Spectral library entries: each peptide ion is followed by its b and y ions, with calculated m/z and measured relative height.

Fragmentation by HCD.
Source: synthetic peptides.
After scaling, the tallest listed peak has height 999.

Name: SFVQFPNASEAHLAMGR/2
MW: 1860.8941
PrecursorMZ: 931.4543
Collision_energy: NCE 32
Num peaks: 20
175.119 30 y1
232.140 40 y2
235.108 380 b2
334.176 200 b3
363.181 40 y3
434.218 100 y4
462.235 80 b4
547.302 50 y5
609.303 70 b5
627.306 210 y12^2
684.361 90 y6
700.841 70 y13^2
755.398 90 y7
884.441 40 y8
971.473 110 y9
1042.510 110 y10
1156.553 80 y11
1253.606 999 y12
1400.674 220 y13
1528.733 60 y14

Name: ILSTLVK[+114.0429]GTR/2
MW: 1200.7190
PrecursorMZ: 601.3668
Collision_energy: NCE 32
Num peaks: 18
175.119 50 y1
227.175 230 b2
276.167 10 y2
314.207 30 b3
333.188 120 y3
337.701 10 y5^2
394.243 20 y6^2
415.255 20 b4
444.767 20 y7^2
488.283 60 y8^2
514.311 20 b9^2
544.825 40 y9^2
575.326 200 y4
674.394 330 y5
787.478 190 y6
888.526 190 y7
975.558 999 y8
1088.642 120 y9

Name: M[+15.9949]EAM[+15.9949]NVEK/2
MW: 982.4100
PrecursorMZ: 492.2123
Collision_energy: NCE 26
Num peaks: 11
147.113 340 y1
276.155 260 y2
277.085 260 b2
348.122 150 b3
354.173 70 y6^2
375.224 60 y3
418.695 50 y7^2
489.267 150 y4
636.302 350 y5
707.339 999 y6
836.382 220 y7

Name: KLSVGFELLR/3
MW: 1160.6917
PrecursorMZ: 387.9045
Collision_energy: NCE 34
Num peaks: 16
175.119 999 y1
201.147 30 y3^2
242.186 90 b2
288.203 569 y2
329.218 90 b3
339.203 30 y5^2
401.287 899 y3
417.248 10 y7^2
428.287 70 b4
485.308 230 b5
517.306 20 y9^2
530.330 689 y4
632.377 110 b6
677.398 60 y5
734.420 80 y6
761.419 30 b7

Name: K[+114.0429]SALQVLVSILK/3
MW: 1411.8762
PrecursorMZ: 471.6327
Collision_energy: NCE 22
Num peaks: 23
147.113 30 y1
257.653 40 b4^2
260.197 30 y2
280.194 50 y5^2
321.682 450 b5^2
336.736 230 y6^2
371.216 240 b6^2
373.281 40 y3
386.271 100 y7^2
401.214 130 b3
427.758 180 b7^2
450.300 40 y8^2
460.313 370 y4
477.293 40 b8^2
514.298 310 b4
520.809 20 b9^2
559.381 999 y5
642.357 709 b5
672.465 929 y6
741.425 649 b6
771.534 529 y7
854.509 110 b7
899.592 40 y8

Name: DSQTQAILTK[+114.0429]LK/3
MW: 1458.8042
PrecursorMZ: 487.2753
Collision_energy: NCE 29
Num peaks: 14
147.113 100 y1
203.066 110 b2
260.197 130 y2
331.125 30 b3
358.737 80 y5^2
432.173 60 b4
502.335 270 y3
560.231 100 b5
603.382 829 y4
631.268 480 b6
716.466 999 y5
744.352 50 b7
829.551 130 y6
900.588 150 y7

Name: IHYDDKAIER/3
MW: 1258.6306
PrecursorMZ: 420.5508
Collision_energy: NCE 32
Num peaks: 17
175.119 280 y1
251.150 430 b2
304.162 260 y2
308.692 110 y5^2
366.206 190 y6^2
414.214 60 b3
417.246 599 y3
423.719 100 y7^2
488.283 999 y4
505.251 260 y8^2
529.241 70 b4
573.781 300 y9^2
616.378 160 y5
644.267 50 b5
731.405 110 y6
846.432 200 y7
1009.495 120 y8